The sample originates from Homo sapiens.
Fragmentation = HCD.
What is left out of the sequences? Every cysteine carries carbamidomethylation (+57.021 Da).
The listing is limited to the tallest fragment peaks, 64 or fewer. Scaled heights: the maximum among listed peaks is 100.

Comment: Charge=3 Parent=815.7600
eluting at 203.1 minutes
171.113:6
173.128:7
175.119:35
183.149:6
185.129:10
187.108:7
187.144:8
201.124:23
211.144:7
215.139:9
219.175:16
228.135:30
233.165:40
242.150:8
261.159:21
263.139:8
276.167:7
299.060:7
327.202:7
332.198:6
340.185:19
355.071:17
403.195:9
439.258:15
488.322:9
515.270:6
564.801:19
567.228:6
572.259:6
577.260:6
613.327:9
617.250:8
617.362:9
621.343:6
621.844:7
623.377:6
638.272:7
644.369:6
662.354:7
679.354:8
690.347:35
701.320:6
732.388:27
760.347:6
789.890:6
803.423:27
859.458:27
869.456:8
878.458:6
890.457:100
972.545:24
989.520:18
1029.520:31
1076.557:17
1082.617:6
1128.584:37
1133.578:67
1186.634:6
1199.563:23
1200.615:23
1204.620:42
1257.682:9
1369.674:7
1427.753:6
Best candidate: FIGDSGIPLEVIAGSVSADELVTR
How sure: 90%
Calculated monoisotopic mass: 2444.2799 Da | Precursor error: -8.9 ppm | Bond coverage: 16 of 23 | Protein: UBX domain-containing protein 4 (UBXN4, Q92575) | Residues: 82-105 | Taxon: Homo sapiens
What each peak is:
* 171.113 = int(IG)
* 173.128 = int(VT-CO)
* 175.119 = y1
* 183.149 = int(IP-CO)
* 185.129 = int(IA)
* 187.108 = int(SV)
* 201.124 = int(VT)
* 211.144 = int(IP)
* 233.165 = a2
* 242.150 = int(IAG)
* 261.159 = b2
* 276.167 = y2
* 340.185 = int(PLE)
* 488.322 = y4
* 577.260 = b6
* 617.362 = y5
* 623.377 = int(PLEVIA)
* 662.354 = a7
* 690.347 = b7
* 732.388 = y6
* 803.423 = y7
* 890.457 = y8
* 989.520 = y9
* 1029.520 = b10
* 1076.557 = y10
* 1128.584 = b11
* 1133.578 = y11
* 1204.620 = y12